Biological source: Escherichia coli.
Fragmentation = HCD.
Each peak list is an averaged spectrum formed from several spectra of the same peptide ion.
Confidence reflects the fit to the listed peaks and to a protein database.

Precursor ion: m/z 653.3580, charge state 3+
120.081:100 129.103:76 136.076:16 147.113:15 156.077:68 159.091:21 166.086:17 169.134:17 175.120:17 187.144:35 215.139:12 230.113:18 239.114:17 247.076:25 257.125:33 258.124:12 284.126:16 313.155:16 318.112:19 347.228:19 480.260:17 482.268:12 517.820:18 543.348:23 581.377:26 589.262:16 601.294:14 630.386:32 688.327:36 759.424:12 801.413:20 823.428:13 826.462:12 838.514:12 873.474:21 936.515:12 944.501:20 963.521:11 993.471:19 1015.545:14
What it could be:
- LKPGESAFIAANESPVTVK [90%]
Modified residues: none | Elemental formula: C88H144N22O28 | Share of listed intensity explained: 48% | Bonds covered: 8 of 18
Peak annotations: 147.113 -> y1 | 347.228 -> y3 | 543.348 -> y5 | 630.386 -> y6 | 759.424 -> y7 | 873.474 -> y8 | 944.501 -> y9 | 1015.545 -> y10 | 129.103 -> y1-H2O | 215.139 -> y4-NH3^2 | 801.413 -> y16-H2O^2 | 257.125 -> internal AAN | 284.126 -> internal PGE | 589.262 -> internal PGESAF | 120.081 -> Imm-F | 258.124 -> internal AAN+i